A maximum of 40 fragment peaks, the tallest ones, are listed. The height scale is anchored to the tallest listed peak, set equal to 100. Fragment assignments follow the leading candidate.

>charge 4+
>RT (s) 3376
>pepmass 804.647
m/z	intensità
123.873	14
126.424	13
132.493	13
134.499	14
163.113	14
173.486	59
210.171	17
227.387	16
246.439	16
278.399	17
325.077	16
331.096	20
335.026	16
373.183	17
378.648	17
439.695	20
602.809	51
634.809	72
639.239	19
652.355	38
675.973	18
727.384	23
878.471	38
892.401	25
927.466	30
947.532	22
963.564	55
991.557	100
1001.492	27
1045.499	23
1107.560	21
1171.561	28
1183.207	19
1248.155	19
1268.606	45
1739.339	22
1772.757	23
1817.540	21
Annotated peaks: y6 at 727.38 | y8 at 927.47 | y10 at 1171.56 | y11 at 1268.61 | y11^2 at 634.81 | y16^2 at 892.40 | b8 at 878.47 | b9 at 991.56 | y10-CH4SO at 1107.56 | y11-CH4SO^2 at 602.81 | a9 at 963.56
Interpretation: TPPRDLPTIPGVTSPSSDEPPM[Oxidation]EASQSHLR - uncertain

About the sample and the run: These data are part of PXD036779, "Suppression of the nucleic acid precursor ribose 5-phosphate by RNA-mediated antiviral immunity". The sample was obtained from Homo sapiens. The study asks how the antiviral kinase PKR changes host glucose metabolism, and proposes that it phosphorylates and inhibits ribose 5-phosphate isomerase A (RPIA). In this proteomics part, split-Venus-tagged RPIA was co-expressed in PKR-suppressed HEK293 cells with either wild-type PKR or kinase-dead PKR (K296R). Complexes were captured by GFP-Trap to map phosphorylated residues. Sample conditions: strain: HEK293 (PKR suppressed); material: cells; time: 48 h after transfection; extract: GFP-Trap pull-down, tryptic digest. The protease used was trypsin. The mass spectrometer used for acquisition was Orbitrap Fusion.